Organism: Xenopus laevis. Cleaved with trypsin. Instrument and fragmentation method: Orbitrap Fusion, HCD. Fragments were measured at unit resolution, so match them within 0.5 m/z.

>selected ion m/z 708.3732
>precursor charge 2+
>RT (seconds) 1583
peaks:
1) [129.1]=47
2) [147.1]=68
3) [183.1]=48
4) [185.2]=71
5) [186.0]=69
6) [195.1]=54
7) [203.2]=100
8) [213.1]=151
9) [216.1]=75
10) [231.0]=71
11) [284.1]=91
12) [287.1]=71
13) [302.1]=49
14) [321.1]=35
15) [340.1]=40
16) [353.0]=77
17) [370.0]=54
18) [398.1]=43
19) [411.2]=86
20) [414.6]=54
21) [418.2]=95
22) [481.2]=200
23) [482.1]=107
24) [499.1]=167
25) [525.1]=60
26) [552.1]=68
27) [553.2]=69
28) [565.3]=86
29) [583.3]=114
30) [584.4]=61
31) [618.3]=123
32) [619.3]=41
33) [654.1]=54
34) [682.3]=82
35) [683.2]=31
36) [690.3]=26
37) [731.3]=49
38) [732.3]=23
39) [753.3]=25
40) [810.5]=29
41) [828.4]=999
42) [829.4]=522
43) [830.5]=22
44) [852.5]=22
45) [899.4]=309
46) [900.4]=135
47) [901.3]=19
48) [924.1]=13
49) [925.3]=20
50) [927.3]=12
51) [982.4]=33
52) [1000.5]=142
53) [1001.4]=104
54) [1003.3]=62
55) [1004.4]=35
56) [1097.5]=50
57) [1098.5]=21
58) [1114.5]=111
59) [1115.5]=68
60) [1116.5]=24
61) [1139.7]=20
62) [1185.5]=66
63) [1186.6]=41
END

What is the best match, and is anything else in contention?
ETANTAPIAETAVK, probability 99%

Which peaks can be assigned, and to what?
| m/z | ion |
|---|---|
| 129.1 | y1-18 |
| 147.1 | y1 |
| 203.2 | a2 |
| 213.1 | b2-18 |
| 231.0 | b2 |
| 284.1 | b3-18 |
| 302.1 | b3 |
| 398.1 | b4-18 |
| 418.2 | y4 |
| 499.1 | b5-18 |
| 618.3 | y6 |
| 619.3 | y6 M+1 |
| 731.3 | y7 |
| 732.3 | y7 M+1 |
| 810.5 | y8-18 |
| 828.4 | y8 |
| 829.4 | y8 M+1 |
| 899.4 | y9 |
| 900.4 | y9 M+1 |
| 982.4 | y10-18 |
| 1000.5 | y10 |
| 1001.4 | y10 M+1 |
| 1097.5 | y11-17 |
| 1098.5 | y11-17 M+1 |
| 1114.5 | y11 |
| 1115.5 | y11 M+1 |
| 1185.5 | y12 |
| 1186.6 | y12 M+1 |

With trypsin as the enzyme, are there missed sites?
There are none.